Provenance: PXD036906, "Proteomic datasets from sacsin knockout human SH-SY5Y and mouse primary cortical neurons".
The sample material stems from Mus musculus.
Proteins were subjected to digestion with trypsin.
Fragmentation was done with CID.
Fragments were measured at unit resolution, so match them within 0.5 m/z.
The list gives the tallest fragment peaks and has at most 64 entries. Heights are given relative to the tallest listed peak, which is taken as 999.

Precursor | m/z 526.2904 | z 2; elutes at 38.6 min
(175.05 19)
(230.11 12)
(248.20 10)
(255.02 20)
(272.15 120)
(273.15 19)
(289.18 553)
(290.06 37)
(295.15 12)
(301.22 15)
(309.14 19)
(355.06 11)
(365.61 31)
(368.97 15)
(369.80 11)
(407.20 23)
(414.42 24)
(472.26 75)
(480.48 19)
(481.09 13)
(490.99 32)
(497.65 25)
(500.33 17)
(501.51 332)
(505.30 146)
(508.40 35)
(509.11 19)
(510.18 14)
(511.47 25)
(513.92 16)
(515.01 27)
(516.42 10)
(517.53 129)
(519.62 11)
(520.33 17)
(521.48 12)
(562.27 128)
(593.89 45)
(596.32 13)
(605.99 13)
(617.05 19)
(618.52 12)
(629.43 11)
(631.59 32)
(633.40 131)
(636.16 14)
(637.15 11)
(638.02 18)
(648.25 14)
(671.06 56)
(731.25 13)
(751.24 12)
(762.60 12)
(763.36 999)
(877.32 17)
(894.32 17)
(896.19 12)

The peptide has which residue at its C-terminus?
Arginine, symbol R.

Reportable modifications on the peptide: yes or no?
Yes, it has a TMT 6/10/11-plex tag on the N-terminus.

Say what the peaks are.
{"y2-17": 272.15, "y2": 289.18, "b2": 414.42, "b3": 501.51, "precursor-18^2": 517.53, "b5": 763.36}

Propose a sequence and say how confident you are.
[+229.1629]-ALSFDNR
Estimated probability: 98%
Next best: none close

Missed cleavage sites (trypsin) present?
Missed sites: 0.